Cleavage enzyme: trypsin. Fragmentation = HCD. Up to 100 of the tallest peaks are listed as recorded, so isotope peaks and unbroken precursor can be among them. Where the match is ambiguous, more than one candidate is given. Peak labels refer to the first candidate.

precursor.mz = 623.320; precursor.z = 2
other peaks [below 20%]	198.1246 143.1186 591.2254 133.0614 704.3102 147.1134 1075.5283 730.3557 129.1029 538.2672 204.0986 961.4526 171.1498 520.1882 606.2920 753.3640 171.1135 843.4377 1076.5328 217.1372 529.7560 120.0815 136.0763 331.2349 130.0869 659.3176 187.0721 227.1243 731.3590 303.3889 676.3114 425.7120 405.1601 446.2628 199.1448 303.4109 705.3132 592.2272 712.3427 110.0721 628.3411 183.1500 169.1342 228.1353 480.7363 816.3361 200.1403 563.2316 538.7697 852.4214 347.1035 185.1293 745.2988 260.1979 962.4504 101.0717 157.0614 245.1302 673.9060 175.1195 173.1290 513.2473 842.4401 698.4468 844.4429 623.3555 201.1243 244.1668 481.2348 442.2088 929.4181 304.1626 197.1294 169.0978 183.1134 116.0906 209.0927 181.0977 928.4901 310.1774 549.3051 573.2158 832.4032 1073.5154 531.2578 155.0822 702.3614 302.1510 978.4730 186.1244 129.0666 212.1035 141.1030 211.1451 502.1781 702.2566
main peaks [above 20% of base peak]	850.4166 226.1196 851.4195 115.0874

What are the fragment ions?
147.1134 y1 +K
260.1979 y2 +I
331.2349 y3 +A
446.2628 y4 +D
606.2920 y5 +C[+57.0215]
753.3640 y6 +F
850.4166 y7 +P
425.7120 y7++
978.4730 y8 +Q
1075.5283 y9 +P
538.2672 y9++
171.1135 b2 +GI
129.1029 y1-H2O
130.0869 y1-NH3
832.4032 y7-H2O
961.4526 y8-NH3
480.7363 y8-H2O++
529.7560 y9-NH3++
143.1186 a2
183.1500 int IP-CO
185.1293 int AI
187.0721 int DA
198.1246 int PQ-CO
211.1451 int IP
226.1196 int PQ
245.1302 int PF
347.1035 int C[+57.0215]DA
405.1601 int PFC[+57.0215]
520.1882 int PFC[+57.0215]D
591.2254 int PFC[+57.0215]DA
704.3102 int PFC[+57.0215]DAI
745.2988 int PQPFC[+57.0215]D
101.0717 immonium Q
120.0815 immonium F
227.1243 int PQ iso1
481.2348 y8-H2O++ iso1
538.7697 y9++ iso1
592.2272 int PFC[+57.0215]DA iso1
705.3132 int PFC[+57.0215]DAI iso1
851.4195 y7 iso1
852.4214 y7 iso2
962.4504 y8-NH3 iso1
1076.5328 y9 iso1

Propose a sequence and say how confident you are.
1) GIPQPFC[+57.0215]DAIK (very high, 99%)

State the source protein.
NADH-ubiquinone oxidoreductase chain 1 (mt:ND1, P18929), residues 48 to 58; number of other genes with the same peptide: 2.